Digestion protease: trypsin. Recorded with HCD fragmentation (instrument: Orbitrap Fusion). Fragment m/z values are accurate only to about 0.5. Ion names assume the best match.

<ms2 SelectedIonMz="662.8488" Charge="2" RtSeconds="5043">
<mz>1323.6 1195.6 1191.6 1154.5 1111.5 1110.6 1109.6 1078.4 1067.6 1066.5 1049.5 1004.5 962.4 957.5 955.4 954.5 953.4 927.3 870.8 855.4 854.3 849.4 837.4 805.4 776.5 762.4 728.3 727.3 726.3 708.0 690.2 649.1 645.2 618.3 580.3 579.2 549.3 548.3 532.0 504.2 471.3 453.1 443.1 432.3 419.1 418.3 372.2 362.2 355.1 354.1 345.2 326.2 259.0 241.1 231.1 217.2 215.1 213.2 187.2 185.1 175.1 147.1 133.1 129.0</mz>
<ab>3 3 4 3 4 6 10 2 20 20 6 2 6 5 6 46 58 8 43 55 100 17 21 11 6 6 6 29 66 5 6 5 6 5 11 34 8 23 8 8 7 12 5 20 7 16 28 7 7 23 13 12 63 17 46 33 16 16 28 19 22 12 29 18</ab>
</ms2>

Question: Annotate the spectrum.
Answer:
  175.1 y1
  231.1 a2
  241.1 b2-H2O
  259.0 b2
  345.2 y3
  354.1 b3-H2O
  355.1 b3-H2O 13C
  372.2 b3
  432.3 y4
  443.1 a4
  453.1 b4-H2O
  471.3 b4
  579.2 y5
  580.3 y5 13C
  726.3 y6
  727.3 y6 13C
  837.4 y7-NH3
  854.3 y7
  855.4 y7 13C
  953.4 y8
  962.4 b8-H2O
  1049.5 y9-NH3
  1066.5 y9
  1195.6 y10

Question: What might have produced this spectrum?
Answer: EEIVQFFSGLR
Confidence in the match: 99%

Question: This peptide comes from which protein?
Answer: Heterogeneous nuclear ribonucleoprotein H3 L homeolog isoform X1 (hnrnph3.L, A0A8J0T9J6), residues 119 to 129; number of other genes with the same peptide: 2.

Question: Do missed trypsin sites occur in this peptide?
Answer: No missed sites.

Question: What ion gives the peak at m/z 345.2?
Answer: Assignment for m/z 345.2: y3, i.e. the last 3 residues (GLR), charge 1+.

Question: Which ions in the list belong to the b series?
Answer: b2, b3 and b4.